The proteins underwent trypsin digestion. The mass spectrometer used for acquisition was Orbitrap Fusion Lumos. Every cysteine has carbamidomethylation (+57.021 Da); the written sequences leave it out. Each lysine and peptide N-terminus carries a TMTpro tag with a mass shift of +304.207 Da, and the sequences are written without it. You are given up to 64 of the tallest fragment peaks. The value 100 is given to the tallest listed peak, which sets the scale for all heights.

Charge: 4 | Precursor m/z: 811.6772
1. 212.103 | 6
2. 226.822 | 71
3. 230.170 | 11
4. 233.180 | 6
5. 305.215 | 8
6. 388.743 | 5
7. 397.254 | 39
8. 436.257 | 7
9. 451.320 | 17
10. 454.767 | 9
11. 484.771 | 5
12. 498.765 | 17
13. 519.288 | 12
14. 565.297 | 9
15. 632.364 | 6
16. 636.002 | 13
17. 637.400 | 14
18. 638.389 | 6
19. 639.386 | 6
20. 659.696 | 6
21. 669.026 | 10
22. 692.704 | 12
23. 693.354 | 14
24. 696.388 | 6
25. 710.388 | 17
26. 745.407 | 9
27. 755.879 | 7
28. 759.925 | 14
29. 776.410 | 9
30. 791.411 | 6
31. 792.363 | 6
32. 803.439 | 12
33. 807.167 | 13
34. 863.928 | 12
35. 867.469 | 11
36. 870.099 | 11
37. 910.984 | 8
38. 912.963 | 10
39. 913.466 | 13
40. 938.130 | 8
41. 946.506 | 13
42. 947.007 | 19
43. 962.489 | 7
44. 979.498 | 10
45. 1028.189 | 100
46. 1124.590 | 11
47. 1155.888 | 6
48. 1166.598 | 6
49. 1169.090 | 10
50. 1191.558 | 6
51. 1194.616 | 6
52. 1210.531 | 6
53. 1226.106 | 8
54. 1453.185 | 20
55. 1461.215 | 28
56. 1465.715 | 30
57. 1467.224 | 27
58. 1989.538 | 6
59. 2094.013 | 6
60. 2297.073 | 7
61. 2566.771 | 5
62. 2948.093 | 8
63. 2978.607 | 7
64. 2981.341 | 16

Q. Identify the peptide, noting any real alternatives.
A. MEQFRPNLVVSGASAWEEDRWK
ID confidence: 99%

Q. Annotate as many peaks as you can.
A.
* 305.215 = cleaved tag
* 388.743 = y3-NH3++
* 397.254 = y3++
* 436.257 = b1+
* 451.320 = y1+
* 454.767 = y4++
* 498.765 = b5++
* 519.288 = y5++
* 565.297 = b2+
* 637.400 = y2+
* 693.354 = b3+
* 710.388 = b9++
* 755.879 = y9++
* 759.925 = b10++
* 791.411 = y10++
* 803.439 = b11++
* 807.167 = prec-H2O++++
* 867.469 = b13++
* 910.984 = b14++
* 912.963 = y13++
* 913.466 = y13++ iso1
* 946.506 = b15++
* 947.007 = b15++ iso1
* 962.489 = y14++
* 979.498 = b5-NH3+
* 1124.590 = y17++
* 1166.598 = y6+
* 1226.106 = b19++

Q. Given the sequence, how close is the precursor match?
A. A theoretical m/z of 811.6771 puts the error at +0.2 ppm.

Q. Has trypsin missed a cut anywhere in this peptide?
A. The peptide has 1, after R20.

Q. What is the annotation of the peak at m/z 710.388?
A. That's b9++ at m/z 710.388, in other words the first 9 residues (MEQFRPNLV), charge 2+.

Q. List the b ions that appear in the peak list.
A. b1, b2, b3, b5, b9, b10, b11, b13, b14, b15 and b19.